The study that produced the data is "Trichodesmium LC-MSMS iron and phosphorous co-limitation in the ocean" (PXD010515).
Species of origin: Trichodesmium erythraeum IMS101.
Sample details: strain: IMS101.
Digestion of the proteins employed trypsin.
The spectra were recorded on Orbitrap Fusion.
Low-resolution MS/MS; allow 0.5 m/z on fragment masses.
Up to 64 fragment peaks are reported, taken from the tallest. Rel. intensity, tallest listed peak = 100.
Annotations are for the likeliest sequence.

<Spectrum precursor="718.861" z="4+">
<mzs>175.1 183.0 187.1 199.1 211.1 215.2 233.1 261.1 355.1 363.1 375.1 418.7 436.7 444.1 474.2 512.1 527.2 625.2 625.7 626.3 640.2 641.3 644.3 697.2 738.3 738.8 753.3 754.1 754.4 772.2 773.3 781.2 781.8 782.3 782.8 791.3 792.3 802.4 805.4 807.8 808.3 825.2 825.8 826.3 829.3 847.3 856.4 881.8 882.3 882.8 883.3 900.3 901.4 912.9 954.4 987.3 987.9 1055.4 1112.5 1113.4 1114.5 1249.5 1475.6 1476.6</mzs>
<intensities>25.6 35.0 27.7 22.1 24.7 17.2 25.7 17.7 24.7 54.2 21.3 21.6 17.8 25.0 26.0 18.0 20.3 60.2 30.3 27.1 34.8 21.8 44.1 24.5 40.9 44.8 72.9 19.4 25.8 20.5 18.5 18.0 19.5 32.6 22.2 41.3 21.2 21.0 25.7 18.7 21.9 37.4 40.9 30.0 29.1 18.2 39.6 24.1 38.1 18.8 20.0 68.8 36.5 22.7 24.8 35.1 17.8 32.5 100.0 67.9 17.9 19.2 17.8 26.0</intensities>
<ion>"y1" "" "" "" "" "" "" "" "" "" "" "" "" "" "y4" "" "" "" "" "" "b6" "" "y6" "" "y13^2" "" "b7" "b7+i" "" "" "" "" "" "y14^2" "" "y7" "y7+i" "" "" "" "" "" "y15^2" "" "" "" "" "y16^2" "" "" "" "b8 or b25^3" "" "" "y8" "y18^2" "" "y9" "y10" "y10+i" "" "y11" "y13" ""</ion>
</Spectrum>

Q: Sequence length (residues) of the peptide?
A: It contains 26 residues.

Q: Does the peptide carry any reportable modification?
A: Yes, namely oxidation on M8.

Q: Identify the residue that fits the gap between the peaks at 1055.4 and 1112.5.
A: The gap equals 57.1 and corresponds to glycine (G), which has a residue mass of 57.0.

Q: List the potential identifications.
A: GAFIHNIM[Oxidation]PLISSPEHGTYFGLNGQR (prob. 99%)

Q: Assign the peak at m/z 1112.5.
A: Peak m/z 1112.5 -> y10: the last 10 residues (GTYFGLNGQR), charge 1+.

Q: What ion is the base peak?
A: m/z: 1112.5 | Ion: y10 | Description: the last 10 residues (GTYFGLNGQR), charge 1+